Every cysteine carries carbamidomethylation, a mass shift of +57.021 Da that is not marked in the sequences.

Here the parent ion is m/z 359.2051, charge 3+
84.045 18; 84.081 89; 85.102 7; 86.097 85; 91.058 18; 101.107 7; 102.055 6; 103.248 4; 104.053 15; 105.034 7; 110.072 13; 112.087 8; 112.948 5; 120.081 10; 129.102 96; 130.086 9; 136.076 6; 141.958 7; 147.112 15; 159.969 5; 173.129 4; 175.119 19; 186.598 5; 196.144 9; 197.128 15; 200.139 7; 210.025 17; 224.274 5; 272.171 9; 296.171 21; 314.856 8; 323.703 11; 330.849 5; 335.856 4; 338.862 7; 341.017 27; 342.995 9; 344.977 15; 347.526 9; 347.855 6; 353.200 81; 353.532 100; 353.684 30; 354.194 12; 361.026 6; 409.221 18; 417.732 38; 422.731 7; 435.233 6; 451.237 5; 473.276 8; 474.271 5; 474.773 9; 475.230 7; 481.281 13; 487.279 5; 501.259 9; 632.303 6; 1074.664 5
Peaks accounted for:
84.045: Q-NH3 immonium
84.081: K-NH3 immonium
86.097: L/I immonium
101.107: K immonium
112.087: R-NH3 immonium
136.076: Y immonium
175.119: y1
272.171: y2
296.171: y4++
353.200: parent-H2O+++
353.532: parent-NH3+++
353.684: y5++
409.221: y6-NH3++
417.732: y6++
435.233: y3
474.271: y7++
Peptide call: QLKDRYPR, confident
Modified residues: none; Chemical formula: C47H78N16O13; Theoretical neutral mass: 1074.5934 Da; Precursor error: +0.0 ppm; Share of listed intensity explained: 53%; Bonds covered: 7 of 7; Protein match: GTP-binding protein 10 (GTPBP10, A4D1E9)

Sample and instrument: Organisms in this study: Homo sapiens and Mus musculus. Protease used: trypsin. Measured on Q Exactive.